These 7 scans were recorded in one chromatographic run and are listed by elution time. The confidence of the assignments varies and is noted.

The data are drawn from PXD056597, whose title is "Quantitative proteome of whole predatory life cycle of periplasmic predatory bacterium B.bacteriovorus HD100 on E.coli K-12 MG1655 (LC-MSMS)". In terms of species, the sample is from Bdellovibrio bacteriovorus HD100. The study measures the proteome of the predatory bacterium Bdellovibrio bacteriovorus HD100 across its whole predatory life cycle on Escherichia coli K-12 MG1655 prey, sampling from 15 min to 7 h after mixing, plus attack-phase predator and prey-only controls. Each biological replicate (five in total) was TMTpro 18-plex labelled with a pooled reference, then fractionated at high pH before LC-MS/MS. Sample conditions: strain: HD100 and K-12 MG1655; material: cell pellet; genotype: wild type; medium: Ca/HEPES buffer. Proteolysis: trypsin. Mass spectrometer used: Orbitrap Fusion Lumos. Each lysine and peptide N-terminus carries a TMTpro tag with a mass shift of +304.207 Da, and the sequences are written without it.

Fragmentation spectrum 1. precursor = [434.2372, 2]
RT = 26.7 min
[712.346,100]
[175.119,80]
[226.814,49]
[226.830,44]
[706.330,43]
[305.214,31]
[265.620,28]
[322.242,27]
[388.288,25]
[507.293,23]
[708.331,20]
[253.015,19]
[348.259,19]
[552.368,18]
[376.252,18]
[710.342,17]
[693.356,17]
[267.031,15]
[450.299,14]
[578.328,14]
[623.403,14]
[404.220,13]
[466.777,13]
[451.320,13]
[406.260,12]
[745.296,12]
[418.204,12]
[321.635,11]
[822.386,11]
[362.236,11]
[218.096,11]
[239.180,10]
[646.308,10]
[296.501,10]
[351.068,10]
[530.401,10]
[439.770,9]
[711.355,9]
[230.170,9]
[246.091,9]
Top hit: unknown

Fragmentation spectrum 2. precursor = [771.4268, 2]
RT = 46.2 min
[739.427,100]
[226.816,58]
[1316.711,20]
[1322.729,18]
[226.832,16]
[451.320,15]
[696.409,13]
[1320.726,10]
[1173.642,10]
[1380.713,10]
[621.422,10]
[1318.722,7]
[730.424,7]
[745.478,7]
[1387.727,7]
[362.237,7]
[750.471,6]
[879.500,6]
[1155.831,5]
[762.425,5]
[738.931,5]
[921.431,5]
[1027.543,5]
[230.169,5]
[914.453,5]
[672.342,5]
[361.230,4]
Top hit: GPGM[+15.9949]EEGLK [90%]
Formula: C54[13C]14H114N12[15N]4O21S; Error: -1.7 ppm; Share of listed intensity explained: 44%; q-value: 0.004; From protein: 2-dehydro-3-deoxyphosphooctonate aldolase (kdsA, P61653); Location: 75-83
Fragment matches:
[739.427,100] (precursor-CH4SO++)
[226.816,58] (n/a)
[1316.711,20] (n/a)
[1322.729,18] (n/a)
[226.832,16] (n/a)
[451.320,15] (y1)
[696.409,13] (n/a)
[1320.726,10] (n/a)
[1173.642,10] (n/a)
[1380.713,10] (n/a)
[621.422,10] (y3)
[1318.722,7] (n/a)
[730.424,7] (n/a)
[745.478,7] (n/a)
[1387.727,7] (n/a)
[362.237,7] (b1)
[750.471,6] (y4)
[879.500,6] (y5)
[1155.831,5] (n/a)
[762.425,5] (precursor-H2O++)
[738.931,5] (n/a)
[921.431,5] (b6)
[1027.543,5] (b8-CH4SO)
[230.169,5] (n/a)
[914.453,5] (b7-CH4SO)
[672.342,5] (n/a)
[361.230,4] (n/a)

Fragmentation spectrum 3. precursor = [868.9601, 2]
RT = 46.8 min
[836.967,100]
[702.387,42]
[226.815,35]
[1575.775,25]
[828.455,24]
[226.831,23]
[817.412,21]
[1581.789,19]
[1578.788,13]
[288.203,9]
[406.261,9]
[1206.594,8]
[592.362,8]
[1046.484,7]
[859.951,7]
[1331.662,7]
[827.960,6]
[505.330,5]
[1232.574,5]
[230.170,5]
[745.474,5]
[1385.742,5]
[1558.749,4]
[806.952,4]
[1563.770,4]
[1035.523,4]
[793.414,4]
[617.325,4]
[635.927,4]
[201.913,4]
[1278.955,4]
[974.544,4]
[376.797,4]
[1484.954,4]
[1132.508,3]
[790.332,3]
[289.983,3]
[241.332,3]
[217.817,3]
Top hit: TVSVNDDGNIATAR [90%]
Formula: C65[13C]7H122N20[15N]2O27; Error: +1.8 ppm; Share of listed intensity explained: 27%; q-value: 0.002; From protein: Putative RTX family exoprotein (Bd1623, Q6MMK5); Location: 2335-2348
Fragment matches:
[836.967,100] (n/a)
[702.387,42] (y7)
[226.815,35] (n/a)
[1575.775,25] (n/a)
[828.455,24] (n/a)
[226.831,23] (n/a)
[817.412,21] (y8)
[1581.789,19] (n/a)
[1578.788,13] (n/a)
[288.203,9] (n/a)
[406.261,9] (b1)
[1206.594,8] (b9)
[592.362,8] (b3)
[1046.484,7] (y10)
[859.951,7] (precursor-H2O++)
[1331.662,7] (y13)
[827.960,6] (n/a)
[505.330,5] (b2)
[1232.574,5] (y12)
[230.170,5] (n/a)
[745.474,5] (n/a)
[1385.742,5] (n/a)
[1558.749,4] (n/a)
[806.952,4] (n/a)
[1563.770,4] (n/a)
[1035.523,4] (b7)
[793.414,4] (n/a)
[617.325,4] (n/a)
[635.927,4] (n/a)
[201.913,4] (n/a)
[1278.955,4] (n/a)
[974.544,4] (n/a)
[376.797,4] (n/a)
[1484.954,4] (n/a)
[1132.508,3] (n/a)
[790.332,3] (n/a)
[289.983,3] (n/a)
[241.332,3] (n/a)
[217.817,3] (n/a)

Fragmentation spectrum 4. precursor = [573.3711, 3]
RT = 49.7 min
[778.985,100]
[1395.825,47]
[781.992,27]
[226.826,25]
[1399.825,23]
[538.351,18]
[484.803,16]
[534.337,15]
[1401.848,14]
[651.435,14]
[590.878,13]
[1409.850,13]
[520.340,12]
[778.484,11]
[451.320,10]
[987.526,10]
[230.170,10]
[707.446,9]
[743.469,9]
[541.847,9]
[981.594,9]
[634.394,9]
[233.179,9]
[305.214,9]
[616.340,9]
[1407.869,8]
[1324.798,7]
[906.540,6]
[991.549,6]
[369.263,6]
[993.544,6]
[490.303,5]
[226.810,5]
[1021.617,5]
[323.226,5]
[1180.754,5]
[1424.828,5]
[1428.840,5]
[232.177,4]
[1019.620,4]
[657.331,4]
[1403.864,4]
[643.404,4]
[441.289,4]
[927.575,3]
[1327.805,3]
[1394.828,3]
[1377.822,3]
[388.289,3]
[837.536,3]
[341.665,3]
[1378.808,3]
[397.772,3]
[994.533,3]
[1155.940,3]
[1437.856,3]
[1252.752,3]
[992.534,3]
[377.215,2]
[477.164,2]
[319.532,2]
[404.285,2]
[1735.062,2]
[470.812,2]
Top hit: KGSSVLSK [99%]
Formula: C58[13C]21H139N13[15N]6O21; Error: -0.3 ppm; Share of listed intensity explained: 24%; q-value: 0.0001; From protein: Polysaccharide chain length determinant N-terminal domain-containing protein (Bd3280, Q6MI89); Location: 82-89
Fragment matches:
[778.985,100] (n/a)
[1395.825,47] (n/a)
[781.992,27] (n/a)
[226.826,25] (n/a)
[1399.825,23] (n/a)
[538.351,18] (y2)
[484.803,16] (b4++)
[534.337,15] (b5++)
[1401.848,14] (n/a)
[651.435,14] (y3)
[590.878,13] (b6++)
[1409.850,13] (n/a)
[520.340,12] (y2-H2O)
[778.484,11] (n/a)
[451.320,10] (y1)
[987.526,10] (n/a)
[230.170,10] (n/a)
[707.446,9] (n/a)
[743.469,9] (n/a)
[541.847,9] (n/a)
[981.594,9] (y7)
[634.394,9] (b7++)
[233.179,9] (n/a)
[305.214,9] (cleaved tag)
[616.340,9] (n/a)
[1407.869,8] (n/a)
[1324.798,7] (n/a)
[906.540,6] (n/a)
[991.549,6] (n/a)
[369.263,6] (b1++)
[993.544,6] (n/a)
[490.303,5] (n/a)
[226.810,5] (n/a)
[1021.617,5] (n/a)
[323.226,5] (n/a)
[1180.754,5] (b6)
[1424.828,5] (n/a)
[1428.840,5] (n/a)
[232.177,4] (n/a)
[1019.620,4] (n/a)
[657.331,4] (n/a)
[1403.864,4] (n/a)
[643.404,4] (n/a)
[441.289,4] (b3++)
[927.575,3] (n/a)
[1327.805,3] (n/a)
[1394.828,3] (n/a)
[1377.822,3] (n/a)
[388.289,3] (n/a)
[837.536,3] (y5)
[341.665,3] (n/a)
[1378.808,3] (n/a)
[397.772,3] (b2++)
[994.533,3] (n/a)
[1155.940,3] (n/a)
[1437.856,3] (n/a)
[1252.752,3] (n/a)
[992.534,3] (n/a)
[377.215,2] (n/a)
[477.164,2] (n/a)
[319.532,2] (n/a)
[404.285,2] (n/a)
[1735.062,2] (n/a)
[470.812,2] (n/a)

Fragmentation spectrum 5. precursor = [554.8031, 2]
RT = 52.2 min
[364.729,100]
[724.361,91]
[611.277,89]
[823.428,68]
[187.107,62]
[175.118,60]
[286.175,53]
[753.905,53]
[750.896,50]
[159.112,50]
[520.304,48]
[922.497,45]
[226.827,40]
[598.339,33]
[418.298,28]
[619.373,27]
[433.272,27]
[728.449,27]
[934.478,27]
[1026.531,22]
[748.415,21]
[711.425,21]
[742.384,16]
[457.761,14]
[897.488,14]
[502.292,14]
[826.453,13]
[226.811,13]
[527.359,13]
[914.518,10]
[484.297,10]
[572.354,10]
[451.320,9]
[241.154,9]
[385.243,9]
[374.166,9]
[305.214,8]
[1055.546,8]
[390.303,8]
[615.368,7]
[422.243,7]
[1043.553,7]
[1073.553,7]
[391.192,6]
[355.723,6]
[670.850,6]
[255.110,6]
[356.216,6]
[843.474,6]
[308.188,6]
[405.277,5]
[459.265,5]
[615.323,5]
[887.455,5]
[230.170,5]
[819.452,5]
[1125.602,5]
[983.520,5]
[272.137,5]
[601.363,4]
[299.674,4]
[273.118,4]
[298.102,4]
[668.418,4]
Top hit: no reliable match
Part of the spectrum fits: QSVEADINGLRR (3+, m/z 554.65): y1 175.118, b2 520.304, y5 615.368, b3 619.373, y6 728.449, b4 748.415, b5 819.452, y7 843.474, y8 914.518, b6 934.478, y9 1043.553

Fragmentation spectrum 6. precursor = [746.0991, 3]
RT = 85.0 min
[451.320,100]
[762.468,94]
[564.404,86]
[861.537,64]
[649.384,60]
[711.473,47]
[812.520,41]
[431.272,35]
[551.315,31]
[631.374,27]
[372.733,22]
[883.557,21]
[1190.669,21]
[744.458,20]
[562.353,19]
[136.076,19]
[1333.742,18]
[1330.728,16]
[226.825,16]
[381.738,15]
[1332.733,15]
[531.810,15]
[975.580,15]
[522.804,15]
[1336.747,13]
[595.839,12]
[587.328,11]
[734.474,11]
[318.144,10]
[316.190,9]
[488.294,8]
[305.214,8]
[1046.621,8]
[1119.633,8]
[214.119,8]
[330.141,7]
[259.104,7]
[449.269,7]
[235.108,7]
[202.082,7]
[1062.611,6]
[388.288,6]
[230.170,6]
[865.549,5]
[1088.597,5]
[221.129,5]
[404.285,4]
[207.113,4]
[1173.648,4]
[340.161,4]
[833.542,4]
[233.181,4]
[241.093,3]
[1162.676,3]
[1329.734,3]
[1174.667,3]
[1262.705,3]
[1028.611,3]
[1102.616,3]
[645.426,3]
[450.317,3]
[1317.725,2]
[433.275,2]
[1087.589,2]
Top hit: GSLSIVNSGAYATFLK [99%]
Formula: C90[13C]14H168N20[15N]4O29; Error: -0.2 ppm; Share of listed intensity explained: 70%; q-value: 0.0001; From protein: Lipoprotein (Bd3380, Q6MI02); Location: 78-93
Fragment matches:
[451.320,100] (y1)
[762.468,94] (b5)
[564.404,86] (y2)
[861.537,64] (b6)
[649.384,60] (b4)
[711.473,47] (y3)
[812.520,41] (y4)
[431.272,35] (n/a)
[551.315,31] (n/a)
[631.374,27] (b4-H2O)
[372.733,22] (n/a)
[883.557,21] (y5)
[1190.669,21] (b10)
[744.458,20] (b5-H2O)
[562.353,19] (b3)
[136.076,19] (Y immonium)
[1333.742,18] (n/a)
[1330.728,16] (n/a)
[226.825,16] (n/a)
[381.738,15] (n/a)
[1332.733,15] (n/a)
[531.810,15] (n/a)
[975.580,15] (b7)
[522.804,15] (n/a)
[1336.747,13] (n/a)
[595.839,12] (n/a)
[587.328,11] (n/a)
[734.474,11] (a5)
[318.144,10] (n/a)
[316.190,9] (n/a)
[488.294,8] (n/a)
[305.214,8] (cleaved tag)
[1046.621,8] (y6)
[1119.633,8] (b9)
[214.119,8] (internal VN)
[330.141,7] (internal NSGA)
[259.104,7] (internal NSG)
[449.269,7] (b2)
[235.108,7] (internal AY)
[202.082,7] (internal NS)
[1062.611,6] (b8)
[388.288,6] (n/a)
[230.170,6] (n/a)
[865.549,5] (y5-H2O)
[1088.597,5] (n/a)
[221.129,5] (n/a)
[404.285,4] (n/a)
[207.113,4] (internal AY-CO)
[1173.648,4] (b10-NH3)
[340.161,4] (n/a)
[833.542,4] (a6)
[233.181,4] (n/a)
[241.093,3] (internal NSG-H2O)
[1162.676,3] (a10)
[1329.734,3] (n/a)
[1174.667,3] (n/a)
[1262.705,3] (n/a)
[1028.611,3] (y6-H2O)
[1102.616,3] (b9-NH3)
[645.426,3] (n/a)
[450.317,3] (n/a)
[1317.725,2] (n/a)
[433.275,2] (y5-H2O++)
[1087.589,2] (n/a)

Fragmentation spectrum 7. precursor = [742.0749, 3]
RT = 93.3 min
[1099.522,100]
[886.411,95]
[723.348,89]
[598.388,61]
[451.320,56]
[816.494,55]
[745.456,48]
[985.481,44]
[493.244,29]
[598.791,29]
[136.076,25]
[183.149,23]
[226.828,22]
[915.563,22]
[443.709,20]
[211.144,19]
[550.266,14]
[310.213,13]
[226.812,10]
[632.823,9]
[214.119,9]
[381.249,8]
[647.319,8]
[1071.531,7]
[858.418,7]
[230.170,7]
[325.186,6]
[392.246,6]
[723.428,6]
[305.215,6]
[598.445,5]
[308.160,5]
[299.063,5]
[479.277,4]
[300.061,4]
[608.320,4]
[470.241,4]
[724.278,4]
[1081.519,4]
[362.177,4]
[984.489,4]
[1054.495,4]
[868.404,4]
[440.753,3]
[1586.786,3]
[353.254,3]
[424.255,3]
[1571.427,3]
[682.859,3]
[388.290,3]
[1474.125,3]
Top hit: SSEDYVNPLVAFFK [99%]
Formula: C92[13C]14H160N18[15N]4O29; Error: -2.0 ppm; Share of listed intensity explained: 77%; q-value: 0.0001; From protein: DUF58 domain-containing protein (Bd2796, Q6MJI1); Location: 273-286
Fragment matches:
[1099.522,100] (b7)
[886.411,95] (b5)
[723.348,89] (b4)
[598.388,61] (y2)
[451.320,56] (y1)
[816.494,55] (y4)
[745.456,48] (y3)
[985.481,44] (b6)
[493.244,29] (n/a)
[598.791,29] (n/a)
[136.076,25] (Y immonium)
[183.149,23] (internal PL-CO)
[226.828,22] (n/a)
[915.563,22] (y5)
[443.709,20] (n/a)
[211.144,19] (internal PL)
[550.266,14] (n/a)
[310.213,13] (internal PLV)
[226.812,10] (n/a)
[632.823,9] (n/a)
[214.119,9] (internal VN)
[381.249,8] (internal PLVA)
[647.319,8] (n/a)
[1071.531,7] (a7)
[858.418,7] (a5)
[230.170,7] (n/a)
[325.186,6] (internal NPL)
[392.246,6] (b1)
[723.428,6] (n/a)
[305.215,6] (cleaved tag)
[598.445,5] (n/a)
[308.160,5] (n/a)
[299.063,5] (n/a)
[479.277,4] (b2)
[300.061,4] (n/a)
[608.320,4] (b3)
[470.241,4] (n/a)
[724.278,4] (n/a)
[1081.519,4] (b7-H2O)
[362.177,4] (n/a)
[984.489,4] (n/a)
[1054.495,4] (n/a)
[868.404,4] (b5-H2O)
[440.753,3] (n/a)
[1586.786,3] (n/a)
[353.254,3] (n/a)
[424.255,3] (internal VNPL)
[1571.427,3] (n/a)
[682.859,3] (n/a)
[388.290,3] (n/a)
[1474.125,3] (n/a)